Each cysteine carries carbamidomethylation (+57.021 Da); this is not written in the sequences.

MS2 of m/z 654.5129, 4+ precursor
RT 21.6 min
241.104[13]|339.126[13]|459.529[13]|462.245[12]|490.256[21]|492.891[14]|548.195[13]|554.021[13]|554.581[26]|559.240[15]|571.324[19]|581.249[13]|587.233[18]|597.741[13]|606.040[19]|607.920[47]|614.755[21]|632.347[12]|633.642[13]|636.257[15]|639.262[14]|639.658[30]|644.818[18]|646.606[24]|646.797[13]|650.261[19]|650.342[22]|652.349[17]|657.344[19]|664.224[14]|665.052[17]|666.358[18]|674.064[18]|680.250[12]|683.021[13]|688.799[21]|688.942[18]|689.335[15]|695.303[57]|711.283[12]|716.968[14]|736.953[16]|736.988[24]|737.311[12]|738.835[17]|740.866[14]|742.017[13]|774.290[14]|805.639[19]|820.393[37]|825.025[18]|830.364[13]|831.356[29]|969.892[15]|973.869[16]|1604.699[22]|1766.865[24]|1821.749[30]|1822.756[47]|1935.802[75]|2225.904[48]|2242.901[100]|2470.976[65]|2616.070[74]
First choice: GSGGNCFNCGEVGHMAKDCDGGSGGK - 90%
Mods: only the fixed ones | Theoretical neutral mass: 2614.0053 Da | Error: +6.6 ppm | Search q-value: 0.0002 | Measured neutral mass: 2614.022 Da | Stretches of unproven order: G1-S2, G3-N5, C6-F7, E11-V12, G13-K26
Fragment matches: 688.799 = y14++; 459.529 = y14+++; 1604.699 = y16; 831.356 = y17++; 554.581 = y17+++; 1821.749 = y18; 607.920 = y18+++; 1935.802 = y19; 2242.901 = y21; 2470.976 = y24; 680.250 = b7; 2225.904 = y21-NH3; 774.290 = b15-NH3++; 650.261 = p-NH3++++; 1822.756 = y18 isotope

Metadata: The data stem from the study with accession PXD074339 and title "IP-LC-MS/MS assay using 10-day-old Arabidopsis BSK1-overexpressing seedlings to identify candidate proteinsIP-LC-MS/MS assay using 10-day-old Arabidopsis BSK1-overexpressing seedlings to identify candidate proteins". Sample species: Arabidopsis thaliana. Conditions of this sample: material: seedlings; time: 10 days; extract: anti-GFP immunoprecipitation. Digestion: trypsin. The spectra come from timsTOF Pro, and fragmentation was by CID.